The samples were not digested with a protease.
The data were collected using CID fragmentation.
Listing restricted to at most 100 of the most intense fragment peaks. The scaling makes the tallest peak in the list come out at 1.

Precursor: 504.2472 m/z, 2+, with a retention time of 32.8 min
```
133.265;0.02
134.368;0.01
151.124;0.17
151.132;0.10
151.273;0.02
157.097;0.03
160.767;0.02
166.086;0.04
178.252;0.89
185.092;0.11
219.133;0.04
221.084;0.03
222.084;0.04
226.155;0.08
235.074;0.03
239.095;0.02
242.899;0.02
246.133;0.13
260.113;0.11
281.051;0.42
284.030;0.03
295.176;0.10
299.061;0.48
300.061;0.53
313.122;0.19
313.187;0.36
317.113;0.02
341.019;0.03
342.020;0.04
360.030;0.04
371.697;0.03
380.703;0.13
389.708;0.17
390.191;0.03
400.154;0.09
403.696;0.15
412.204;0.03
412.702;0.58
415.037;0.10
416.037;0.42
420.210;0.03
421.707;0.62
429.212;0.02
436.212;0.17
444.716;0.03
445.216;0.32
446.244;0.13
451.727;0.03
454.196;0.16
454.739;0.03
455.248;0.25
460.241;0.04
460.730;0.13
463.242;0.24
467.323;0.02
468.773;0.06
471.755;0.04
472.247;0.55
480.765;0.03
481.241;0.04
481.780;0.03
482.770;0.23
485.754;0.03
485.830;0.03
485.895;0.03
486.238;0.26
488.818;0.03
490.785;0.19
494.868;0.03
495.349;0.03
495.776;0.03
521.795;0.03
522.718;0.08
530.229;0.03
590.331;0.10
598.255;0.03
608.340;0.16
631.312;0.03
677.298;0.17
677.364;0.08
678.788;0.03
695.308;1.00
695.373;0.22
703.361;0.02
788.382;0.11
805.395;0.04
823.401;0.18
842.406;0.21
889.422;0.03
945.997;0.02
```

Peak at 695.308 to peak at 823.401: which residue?
The step is 128.093; lysine (K) has residue mass 128.095 and matches it.

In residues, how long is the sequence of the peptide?
The peptide has 9 residues.

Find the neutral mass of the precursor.
1006.480 Da [(m/z − 1.00728) × 2].

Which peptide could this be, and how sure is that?
SPKPPTSM[Oxidation]F (confidence 99%)

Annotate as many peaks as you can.
166.086 = y1+, 313.122 = y2+, 400.154 = y3+, 598.255 = y5+, 695.308 = y6+, 823.401 = y7+, 412.204 = y7++, 460.730 = y8++, 185.092 = b2+, 313.187 = b3+, 608.340 = b6+, 695.373 = b7+, 842.406 = b8+, 421.707 = b8++, 631.312 = y6-CH4SO+, 677.298 = y6-H2O+, 805.395 = y7-H2O+, 451.727 = y8-H2O++, 295.176 = b3-H2O+, 590.331 = b6-H2O+, 677.364 = b7-H2O+, 412.702 = b8-H2O++, 157.097 = a2+, 472.247 = parent-CH4SO++, 530.229 = int PPTSM[Oxidation]

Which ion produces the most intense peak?
At m/z 695.308: y6+, corresponding to the last 6 residues (PPTSMF), charge 1+.

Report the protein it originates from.
Transcription factor 12 (TCF12, Q99081), residues 213 to 221.